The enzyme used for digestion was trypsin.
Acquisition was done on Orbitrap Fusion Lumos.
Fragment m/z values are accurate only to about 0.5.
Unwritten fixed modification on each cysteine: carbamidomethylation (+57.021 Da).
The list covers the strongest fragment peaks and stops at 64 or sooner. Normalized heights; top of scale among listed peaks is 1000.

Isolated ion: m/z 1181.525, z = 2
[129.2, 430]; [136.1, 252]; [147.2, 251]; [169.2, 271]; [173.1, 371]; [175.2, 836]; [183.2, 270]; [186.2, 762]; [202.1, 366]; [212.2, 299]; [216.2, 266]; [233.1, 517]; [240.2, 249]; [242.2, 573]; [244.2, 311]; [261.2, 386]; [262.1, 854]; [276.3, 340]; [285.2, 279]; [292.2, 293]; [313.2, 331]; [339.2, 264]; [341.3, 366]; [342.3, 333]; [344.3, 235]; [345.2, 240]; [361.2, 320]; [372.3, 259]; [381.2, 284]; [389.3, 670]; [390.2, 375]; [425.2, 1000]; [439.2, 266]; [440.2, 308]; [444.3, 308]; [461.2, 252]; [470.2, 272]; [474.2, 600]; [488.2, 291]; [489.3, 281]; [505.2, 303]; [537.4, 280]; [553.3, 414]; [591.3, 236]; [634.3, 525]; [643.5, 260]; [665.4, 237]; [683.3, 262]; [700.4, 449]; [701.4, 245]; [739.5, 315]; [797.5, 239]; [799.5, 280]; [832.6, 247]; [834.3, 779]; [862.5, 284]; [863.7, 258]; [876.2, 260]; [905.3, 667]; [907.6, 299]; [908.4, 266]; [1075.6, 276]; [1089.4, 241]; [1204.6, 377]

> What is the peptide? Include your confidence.
1. M[Oxidation]NYQM[Oxidation]IETDDALASLCEAVR: 0.99

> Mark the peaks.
[(136.1, "Imm-Y"), (175.2, "y1"), (244.2, "b2-H2O"), (262.1, "b2"), (345.2, "y3"), (425.2, "b3"), (474.2, "y4"), (553.3, "b4"), (634.3, "y5"), (683.3, "b5-NH3"), (700.4, "b5"), (701.4, "b5 iso1"), (834.3, "y7"), (905.3, "y8"), (1089.4, "y10"), (1204.6, "y11")]

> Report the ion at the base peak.
The annotation at m/z 425.2 is b3, which stands for the first 3 residues (MNY), charge 1+.

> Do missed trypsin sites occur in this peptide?
There are none.